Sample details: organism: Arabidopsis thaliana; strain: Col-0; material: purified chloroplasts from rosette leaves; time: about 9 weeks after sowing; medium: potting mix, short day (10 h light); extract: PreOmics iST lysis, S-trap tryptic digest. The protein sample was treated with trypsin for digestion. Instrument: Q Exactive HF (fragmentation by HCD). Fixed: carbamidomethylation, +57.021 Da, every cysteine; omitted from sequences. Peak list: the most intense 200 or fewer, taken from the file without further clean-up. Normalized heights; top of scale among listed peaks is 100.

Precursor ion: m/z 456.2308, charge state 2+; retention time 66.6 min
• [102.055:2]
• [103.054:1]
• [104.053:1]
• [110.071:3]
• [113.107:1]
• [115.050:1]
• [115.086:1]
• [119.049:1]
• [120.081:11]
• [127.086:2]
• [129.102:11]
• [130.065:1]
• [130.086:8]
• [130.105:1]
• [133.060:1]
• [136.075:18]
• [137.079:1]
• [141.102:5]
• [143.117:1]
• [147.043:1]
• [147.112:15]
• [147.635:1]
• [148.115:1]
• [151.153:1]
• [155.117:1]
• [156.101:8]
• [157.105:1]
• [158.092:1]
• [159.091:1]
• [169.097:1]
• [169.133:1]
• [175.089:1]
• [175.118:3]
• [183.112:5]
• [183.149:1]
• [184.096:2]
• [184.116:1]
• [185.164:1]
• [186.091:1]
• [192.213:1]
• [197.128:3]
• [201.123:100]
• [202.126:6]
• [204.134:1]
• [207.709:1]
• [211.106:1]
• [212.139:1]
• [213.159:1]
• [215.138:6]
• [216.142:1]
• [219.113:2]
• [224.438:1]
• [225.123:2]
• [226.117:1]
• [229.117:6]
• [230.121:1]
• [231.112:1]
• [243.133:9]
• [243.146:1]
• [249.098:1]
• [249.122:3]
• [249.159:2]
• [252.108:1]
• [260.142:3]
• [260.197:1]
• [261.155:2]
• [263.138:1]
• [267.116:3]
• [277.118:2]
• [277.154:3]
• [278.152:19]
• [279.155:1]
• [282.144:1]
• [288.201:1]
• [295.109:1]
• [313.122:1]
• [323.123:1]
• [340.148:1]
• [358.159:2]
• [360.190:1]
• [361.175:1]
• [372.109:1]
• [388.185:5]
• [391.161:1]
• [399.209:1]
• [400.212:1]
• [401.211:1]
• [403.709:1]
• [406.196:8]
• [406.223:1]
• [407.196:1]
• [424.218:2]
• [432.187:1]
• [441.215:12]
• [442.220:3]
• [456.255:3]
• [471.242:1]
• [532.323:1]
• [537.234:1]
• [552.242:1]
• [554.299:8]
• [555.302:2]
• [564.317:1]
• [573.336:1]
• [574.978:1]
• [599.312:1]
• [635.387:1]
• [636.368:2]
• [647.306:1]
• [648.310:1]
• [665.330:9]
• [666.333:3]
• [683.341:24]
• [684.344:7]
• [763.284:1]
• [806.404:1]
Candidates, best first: {"DIELYMK": "99%"}
Modified residues: none
Precursor mass error: +0.0 ppm
Share of listed intensity explained: 76%
Bond coverage: 5 of 6
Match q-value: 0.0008
Measured neutral mass: 910.447 Da
Identified fragments: 147.112: y1, 278.152: y2, 441.215: y3, 554.299: y4, 683.341: y5, 229.117: b2, 358.159: b3, 471.242: b4, 129.102: y1-H2O, 130.086: y1-NH3, 260.142: y2-H2O, 665.330: y5-H2O, 211.106: b2-H2O, 340.148: b3-H2O, 201.123: a2, 215.138: IE-CO internal, 225.123: IE-H2O internal, 243.133: IE internal, 249.159: LY-CO internal, 267.116: YM-CO internal, 277.154: LY internal, 295.109: YM internal, 388.185: ELY-H2O internal, 406.196: ELY internal, 537.234: ELYM internal, 102.055: E immonium, 104.053: M immonium, 136.075: Y immonium, 130.105: y1-H2O+i, 137.079: Y immonium+i, 148.115: y1+i, 202.126: a2+i, 216.142: IE-CO internal+i, 230.121: b2+i, 279.155: y2+i, 407.196: ELY internal+i, 442.220: y3+i, 555.302: y4+i, 666.333: y5-H2O+i, 684.344: y5+i